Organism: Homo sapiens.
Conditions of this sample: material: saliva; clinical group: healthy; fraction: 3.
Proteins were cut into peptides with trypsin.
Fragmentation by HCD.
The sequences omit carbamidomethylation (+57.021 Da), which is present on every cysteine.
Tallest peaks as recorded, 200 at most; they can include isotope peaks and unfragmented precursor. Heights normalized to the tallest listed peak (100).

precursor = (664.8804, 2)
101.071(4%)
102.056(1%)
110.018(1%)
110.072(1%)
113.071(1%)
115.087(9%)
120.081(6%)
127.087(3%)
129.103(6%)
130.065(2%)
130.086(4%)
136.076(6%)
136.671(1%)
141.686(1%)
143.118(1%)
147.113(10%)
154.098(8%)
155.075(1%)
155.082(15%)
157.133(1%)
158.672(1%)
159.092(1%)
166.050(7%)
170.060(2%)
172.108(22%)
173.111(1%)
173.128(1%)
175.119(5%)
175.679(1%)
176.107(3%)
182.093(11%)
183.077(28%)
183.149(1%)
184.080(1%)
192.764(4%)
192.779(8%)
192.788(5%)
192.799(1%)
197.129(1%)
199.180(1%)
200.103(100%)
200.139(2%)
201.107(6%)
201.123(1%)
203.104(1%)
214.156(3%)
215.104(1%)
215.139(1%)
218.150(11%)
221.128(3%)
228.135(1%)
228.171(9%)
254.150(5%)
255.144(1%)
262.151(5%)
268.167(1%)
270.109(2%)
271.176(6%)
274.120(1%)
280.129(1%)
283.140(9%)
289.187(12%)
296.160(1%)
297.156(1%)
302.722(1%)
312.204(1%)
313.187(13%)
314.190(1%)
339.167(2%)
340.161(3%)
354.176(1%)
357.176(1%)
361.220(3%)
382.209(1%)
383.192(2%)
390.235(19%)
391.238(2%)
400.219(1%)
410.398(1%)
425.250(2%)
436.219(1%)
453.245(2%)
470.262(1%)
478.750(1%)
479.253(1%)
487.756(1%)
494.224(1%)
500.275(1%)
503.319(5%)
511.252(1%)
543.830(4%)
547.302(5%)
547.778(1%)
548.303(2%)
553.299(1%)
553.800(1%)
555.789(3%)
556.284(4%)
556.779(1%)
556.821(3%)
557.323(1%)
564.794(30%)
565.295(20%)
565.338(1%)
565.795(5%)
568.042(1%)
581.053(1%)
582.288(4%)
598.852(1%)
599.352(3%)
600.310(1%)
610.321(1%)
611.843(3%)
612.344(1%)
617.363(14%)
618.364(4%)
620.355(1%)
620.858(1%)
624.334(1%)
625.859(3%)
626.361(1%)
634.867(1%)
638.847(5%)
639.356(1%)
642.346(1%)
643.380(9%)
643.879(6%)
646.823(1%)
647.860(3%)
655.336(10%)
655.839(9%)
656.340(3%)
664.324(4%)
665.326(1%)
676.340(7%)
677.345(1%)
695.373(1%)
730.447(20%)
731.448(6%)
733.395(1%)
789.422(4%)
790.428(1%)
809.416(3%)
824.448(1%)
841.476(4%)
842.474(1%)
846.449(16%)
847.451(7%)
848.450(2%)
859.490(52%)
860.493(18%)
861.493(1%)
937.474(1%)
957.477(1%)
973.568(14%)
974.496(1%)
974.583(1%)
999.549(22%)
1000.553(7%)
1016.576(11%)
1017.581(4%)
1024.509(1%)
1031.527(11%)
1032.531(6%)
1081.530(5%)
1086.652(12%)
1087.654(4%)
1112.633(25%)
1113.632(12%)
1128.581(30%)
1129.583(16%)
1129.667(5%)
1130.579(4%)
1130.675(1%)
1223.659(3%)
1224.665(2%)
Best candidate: AQLR(cit)ELNITAAK (confident, 99%)
Protein: Small ribosomal subunit protein eS7 (RPS7, P62081)
Protein positions: 38-49
Species: Homo sapiens
Neutral mass: 1327.746 Da
Stretches of unproven order: A1-Q2
Identified fragments:
147.113: y1
218.150: y2
289.187: y3
390.235: y4
503.319: y5
617.363: y6
730.447: y7
859.490: y8
1016.576: y9
1129.667: y10
565.338: y10(2+)
200.103: b2
313.187: b3
470.262: b8(2+)
129.103: y1-H2O
130.086: y1-NH3
200.139: y2-H2O
201.123: y2-NH3
271.176: y3-H2O
599.352: y6-H2O
841.476: y8-H2O
999.549: y9-NH3
500.275: y9-NH3(2+)
1112.633: y10-NH3
556.821: y10-NH3(2+)
620.355: y11-H2O(2+)
182.093: b2-H2O
183.077: b2-NH3
296.160: b3-NH3
453.245: b4-NH3
582.288: b5-NH3
695.373: b6-NH3
809.416: b7-NH3
547.302: b10-H2O(2+)
172.108: a2
197.129: int(IT-H2O)
215.139: int(IT)
228.135: int(LN)
339.167: int(ELN-H2O)
357.176: int(ELN)
382.209: int(LR(cit)E-H2O)
400.219: int(LR(cit)E)
101.071: imm(Q)
102.056: imm(E)
173.111: a2+i
184.080: b2-NH3+i
201.107: b2+i
314.190: b3+i
391.238: y4+i
557.323: y10-NH3(2+)+i
618.364: y6+i
620.858: y11-H2O(2+)+i
731.448: y7+i
842.474: y8-H2O+i
860.493: y8+i
861.493: y8+2i
1000.553: y9-NH3+i
1017.581: y9+i
1113.632: y10-NH3+i
1130.675: y10+i